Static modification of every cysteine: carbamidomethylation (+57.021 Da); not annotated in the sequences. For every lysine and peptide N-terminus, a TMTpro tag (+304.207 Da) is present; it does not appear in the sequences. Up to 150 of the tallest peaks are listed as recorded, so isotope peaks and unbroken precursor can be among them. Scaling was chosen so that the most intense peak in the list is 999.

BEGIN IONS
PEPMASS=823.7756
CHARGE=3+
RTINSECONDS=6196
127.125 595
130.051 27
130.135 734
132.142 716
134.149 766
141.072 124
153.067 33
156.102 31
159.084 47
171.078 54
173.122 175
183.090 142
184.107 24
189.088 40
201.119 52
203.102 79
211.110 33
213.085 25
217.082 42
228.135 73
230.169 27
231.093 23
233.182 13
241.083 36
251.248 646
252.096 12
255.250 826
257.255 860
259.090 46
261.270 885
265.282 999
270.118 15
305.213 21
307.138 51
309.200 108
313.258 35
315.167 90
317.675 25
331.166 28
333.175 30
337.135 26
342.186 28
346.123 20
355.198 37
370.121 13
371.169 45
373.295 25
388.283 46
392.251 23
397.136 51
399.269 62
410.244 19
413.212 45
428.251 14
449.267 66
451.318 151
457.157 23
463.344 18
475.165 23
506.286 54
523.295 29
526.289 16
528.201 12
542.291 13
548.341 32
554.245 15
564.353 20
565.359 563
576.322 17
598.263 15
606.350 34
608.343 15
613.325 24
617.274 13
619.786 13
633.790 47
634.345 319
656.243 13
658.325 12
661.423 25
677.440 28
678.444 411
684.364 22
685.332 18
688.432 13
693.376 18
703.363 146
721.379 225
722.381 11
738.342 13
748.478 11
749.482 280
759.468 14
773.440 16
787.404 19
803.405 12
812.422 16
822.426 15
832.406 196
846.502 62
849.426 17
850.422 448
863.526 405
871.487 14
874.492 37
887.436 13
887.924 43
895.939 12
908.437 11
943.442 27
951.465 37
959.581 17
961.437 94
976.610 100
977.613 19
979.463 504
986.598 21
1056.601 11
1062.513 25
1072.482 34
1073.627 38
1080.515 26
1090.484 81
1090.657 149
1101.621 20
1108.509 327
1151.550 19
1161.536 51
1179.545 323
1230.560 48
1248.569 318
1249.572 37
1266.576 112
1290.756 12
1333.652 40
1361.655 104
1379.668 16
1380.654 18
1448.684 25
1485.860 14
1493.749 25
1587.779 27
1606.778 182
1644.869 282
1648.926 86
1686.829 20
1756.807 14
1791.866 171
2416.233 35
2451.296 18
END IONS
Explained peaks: 127.125 reporter, 130.135 reporter, 132.142 reporter, 134.149 reporter, 189.088 int. SE-CO, 217.082 int. SE, 228.135 int. IN, 241.083 int. EE-H2O, 259.090 int. EE, 305.213 intact tag, 315.167 int. SIN, 346.123 int. SEE, 413.212 int. NLNA, 428.251 int. SINL, 449.267 b2, 451.318 y1, 475.165 int. SEEE, 506.286 b3, 548.341 y2-NH3, 565.359 y2, 606.350 a4, 634.345 b4, 661.423 y3-NH3, 678.444 y3, 703.363 b5-H2O, 721.379 b5, 722.381 b5 13C, 749.482 y4, 822.426 a6, 832.406 b6-H2O, 846.502 y5-NH3, 850.422 b6, 863.526 y5, 951.465 a7, 959.581 y6-NH3, 976.610 y6, 977.613 y6 13C, 979.463 b7, 1073.627 y7-NH3, 1080.515 a8, 1090.657 y7, 1108.509 b8, 1151.550 a9, 1161.536 b9-H2O, 1179.545 b9, 1248.569 b10-H2O, 1249.572 b10-H2O 13C, 1266.576 b10, 1290.756 y9, 1361.655 b11-H2O, 1379.668 b11, 1606.778 b13, 1791.866 b15
Top hit: SGGQSEEEASINLNAINK - 0.99
Molecular formula: C91[13C]14H175N25[15N]4O38 | Bonds covered: 16 of 17 | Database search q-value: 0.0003 | Protein's organism: Cricetulus griseus | Observed mass: 2468.305 Da | Termini: one end was not made by the enzyme

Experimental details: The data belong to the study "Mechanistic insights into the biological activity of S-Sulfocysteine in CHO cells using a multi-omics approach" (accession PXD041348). Organism: Cricetulus griseus. Experimental condition: run type: fraction series; strain: CHO-K1 GS; material: cells; extract: tryptic peptides, high pH reversed-phase fraction; fraction: fraction 2. The proteins were cleaved with trypsin. MS used: timsTOF Pro.